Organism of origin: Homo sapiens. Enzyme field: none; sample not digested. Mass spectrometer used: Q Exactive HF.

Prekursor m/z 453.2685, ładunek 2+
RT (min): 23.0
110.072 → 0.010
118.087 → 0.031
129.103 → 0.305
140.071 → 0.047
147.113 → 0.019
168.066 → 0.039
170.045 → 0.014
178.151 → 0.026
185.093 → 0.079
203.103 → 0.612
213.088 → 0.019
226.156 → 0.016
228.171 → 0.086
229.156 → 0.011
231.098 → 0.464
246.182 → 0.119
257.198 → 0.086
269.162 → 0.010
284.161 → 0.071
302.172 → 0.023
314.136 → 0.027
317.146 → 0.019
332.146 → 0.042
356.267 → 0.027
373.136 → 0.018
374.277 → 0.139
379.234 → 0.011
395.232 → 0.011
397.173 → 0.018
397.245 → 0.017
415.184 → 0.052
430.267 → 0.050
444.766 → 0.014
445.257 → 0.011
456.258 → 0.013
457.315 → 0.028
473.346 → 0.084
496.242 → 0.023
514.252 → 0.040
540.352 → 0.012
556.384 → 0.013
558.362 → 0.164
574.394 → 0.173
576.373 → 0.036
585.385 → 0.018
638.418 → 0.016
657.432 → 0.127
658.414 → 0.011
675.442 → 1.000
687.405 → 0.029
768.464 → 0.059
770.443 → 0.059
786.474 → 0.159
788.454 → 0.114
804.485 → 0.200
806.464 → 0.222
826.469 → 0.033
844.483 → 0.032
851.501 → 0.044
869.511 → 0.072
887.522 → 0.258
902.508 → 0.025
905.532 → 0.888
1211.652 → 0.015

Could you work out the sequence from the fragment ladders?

Since the precursor at m/z 453.2685 has charge 2+, its neutral mass is 904.522 Da.

Here is the y series, read from the C-terminus and starting from water plus a proton (19.018):
y1 118.087: +99.069 = V
y2 246.182: +128.095 = K
y3 374.277: +128.095 = K
y4 473.346: +99.069 = V
y5 574.394: +101.048 = T
y6 675.442: +101.048 = T
y7 804.485: +129.043 = E
Step from the final y ion to the whole peptide (MH+): 101.04 = T

From the N-terminus, the b series, with one proton (1.007) as its origin:
b2 231.098: +230.091 = possibly E + T, or M + V
b3 332.146: +101.048 = T
b 788.454: +456.308 = a stretch that the mass alone does not identify
Step from the final b ion to the whole peptide (MH+ - H2O): 99.07 = V

This spectrum was matched to TETTVKKV, which has a computed mass of 904.523 Da.

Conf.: 99%
Annotated peaks: 118.087 -> y1, 246.182 -> y2, 374.277 -> y3, 473.346 -> y4, 574.394 -> y5, 675.442 -> y6, 804.485 -> y7, 231.098 -> b2, 332.146 -> b3, 788.454 -> b7, 228.171 -> y2-H2O, 229.156 -> y2-NH3, 356.267 -> y3-H2O, 556.384 -> y5-H2O, 657.432 -> y6-H2O, 658.414 -> y6-NH3, 786.474 -> y7-H2O, 213.088 -> b2-H2O, 314.136 -> b3-H2O, 415.184 -> b4-H2O, 514.252 -> b5-H2O, 770.443 -> b7-H2O, 203.103 -> a2, 905.532 -> prec, 257.198 -> internal KK, 284.161 -> internal TTV-H2O, 302.172 -> internal TTV, 430.267 -> internal TTVK, 457.315 -> internal TVKK